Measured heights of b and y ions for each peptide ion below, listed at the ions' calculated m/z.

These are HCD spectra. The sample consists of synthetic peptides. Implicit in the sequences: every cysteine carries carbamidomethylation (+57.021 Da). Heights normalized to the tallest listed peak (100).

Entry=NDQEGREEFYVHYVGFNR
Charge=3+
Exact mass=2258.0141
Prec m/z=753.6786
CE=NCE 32
  "755.383","100" [y6]
  "592.320","60" [y5]
  "446.725","55" [y7(2+)]
  "892.442","40" [y7]
  "1367.586","38" [b11]
  "493.252","34" [y4]
  "752.826","27" [b12(2+)]
  "1105.454","23" [b9]
  "991.511","19" [y8]
  "175.119","18" [y1]
  "1268.518","17" [b10]
  "958.386","12" [b8]
  "230.077","10" [b2]
  "358.136","8" [b3]
  "834.358","7" [b13(2+)]
  "634.763","6" [b10(2+)]

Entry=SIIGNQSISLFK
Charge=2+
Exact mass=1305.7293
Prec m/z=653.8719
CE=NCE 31
  "993.536","100" [y9]
  "201.123","60" [b2]
  "1106.620","45" [y10]
  "494.297","29" [y4]
  "694.413","28" [y6]
  "936.515","18" [y8]
  "294.181","17" [y2]
  "822.472","14" [y7]
  "553.814","14" [y10(2+)]
  "607.381","9" [y5]
  "147.113","9" [y1]
  "407.265","7" [y3]
  "314.207","6" [b3]
  "700.362","3" [b7]
  "468.761","3" [y8(2+)]
  "613.330","2" [b6]
  "371.229","2" [b4]
  "485.272","2" [b5]
  "813.446","1" [b8]
  "497.272","1" [y9(2+)]
  "411.740","1" [y7(2+)]
  "900.479","1" [b9]
  "1219.704","1" [y11]

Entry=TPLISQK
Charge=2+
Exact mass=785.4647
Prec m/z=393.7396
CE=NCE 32
  "343.216","100" [y6(2+)]
  "588.372","82" [y5]
  "362.203","64" [y3]
  "475.287","63" [y4]
  "147.113","47" [y1]
  "685.424","27" [y6]
  "199.108","24" [b2]
  "312.192","17" [b3]
  "275.171","10" [y2]

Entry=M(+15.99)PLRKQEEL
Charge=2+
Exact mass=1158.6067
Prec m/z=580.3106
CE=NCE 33
  "514.763","100" [b8(2+)]
  "1012.579","68" [y8]
  "450.242","65" [b7(2+)]
  "506.793","58" [y8(2+)]
  "132.102","40" [y1]
  "899.477","38" [b7]
  "915.526","36" [y7]
  "802.442","35" [y6]
  "770.434","32" [b6]
  "385.721","31" [b6(2+)]
  "642.376","31" [b5]
  "514.281","17" [b4]
  "261.145","16" [y2]
  "358.180","16" [b3]
  "646.341","14" [y5]
  "245.095","14" [b2]
  "1028.519","12" [b8]
  "458.267","10" [y7(2+)]

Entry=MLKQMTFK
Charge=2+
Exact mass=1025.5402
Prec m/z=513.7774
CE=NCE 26
  "782.423","100" [y6]
  "391.715","51" [y6(2+)]
  "654.328","43" [y5]
  "448.257","37" [y7(2+)]
  "895.507","32" [y7]
  "245.132","21" [b2]
  "147.113","19" [y1]
  "526.269","11" [y4]
  "294.181","10" [y2]
  "395.229","9" [y3]
  "501.285","7" [b4]
  "880.442","6" [b7]
  "733.374","5" [b6]
  "632.326","4" [b5]
  "373.227","3" [b3]
  "367.190","1" [b6(2+)]

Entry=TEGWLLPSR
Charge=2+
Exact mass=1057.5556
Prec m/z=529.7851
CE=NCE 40
  "175.119","100" [y1]
  "828.473","87" [y7]
  "585.372","84" [y5]
  "359.204","70" [y3]
  "472.288","57" [y4]
  "231.098","53" [b2]
  "288.119","23" [b3]
  "771.451","22" [y6]
  "262.151","7" [y2]

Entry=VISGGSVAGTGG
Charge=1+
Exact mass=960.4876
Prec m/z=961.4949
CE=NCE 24
  "671.372","100" [b8]
  "600.335","79" [b7]
  "749.342","66" [y10]
  "829.441","64" [b10]
  "728.394","35" [b9]
  "501.267","31" [b6]
  "662.310","26" [y9]
  "461.235","23" [y6]
  "886.463","21" [b11]
  "362.167","15" [y5]
  "548.267","10" [y7]
  "605.289","8" [y8]
  "414.235","7" [b5]
  "291.130","3" [y4]
  "862.427","2" [y11]
  "213.160","2" [b2]
  "300.192","2" [b3]
  "234.108","2" [y3]
  "357.213","1" [b4]

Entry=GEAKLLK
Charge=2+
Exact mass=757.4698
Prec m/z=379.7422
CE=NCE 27
  "147.113","100" [y1]
  "187.071","40" [b2]
  "260.197","34" [y2]
  "572.413","33" [y5]
  "499.287","29" [b5]
  "373.281","14" [y3]
  "286.710","12" [y5(2+)]
  "612.372","9" [b6]
  "501.376","9" [y4]
  "386.203","6" [b4]